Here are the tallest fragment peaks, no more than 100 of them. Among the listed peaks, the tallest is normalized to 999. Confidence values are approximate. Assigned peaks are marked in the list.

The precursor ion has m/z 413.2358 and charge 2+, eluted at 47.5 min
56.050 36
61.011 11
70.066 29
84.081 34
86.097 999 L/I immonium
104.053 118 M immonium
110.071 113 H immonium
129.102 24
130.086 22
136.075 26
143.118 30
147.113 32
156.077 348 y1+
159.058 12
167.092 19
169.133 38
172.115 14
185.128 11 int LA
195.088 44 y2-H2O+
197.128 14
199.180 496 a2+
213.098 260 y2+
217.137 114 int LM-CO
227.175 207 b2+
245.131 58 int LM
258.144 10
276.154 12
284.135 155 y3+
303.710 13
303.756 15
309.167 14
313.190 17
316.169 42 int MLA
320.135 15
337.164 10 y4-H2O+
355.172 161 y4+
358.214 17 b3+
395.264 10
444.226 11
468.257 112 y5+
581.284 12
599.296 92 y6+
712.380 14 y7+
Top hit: LLMLAAGH - confident
Error: -1.0 ppm
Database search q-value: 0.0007
Protein match: DNA-directed RNA polymerase subunit beta' (rpoC, A0A3F3H2A3)
Position in protein: 472-479
Protein's organism: Fructobacillus tropaeoli
Precursor neutral mass: 824.457 Da
Termini: one end was not made by the enzyme

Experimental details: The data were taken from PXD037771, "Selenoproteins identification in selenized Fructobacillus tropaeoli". The origin of the sample is Fructobacillus tropaeoli. The sample: strain: CRL 2034; material: cell-free extract; medium: MRSf; time: 24 h growth; extract: size-exclusion chromatography selenium peak fraction, trypsin digest. The enzyme used for digestion was trypsin. Fragment spectra were generated by HCD and measured on Q Exactive HF.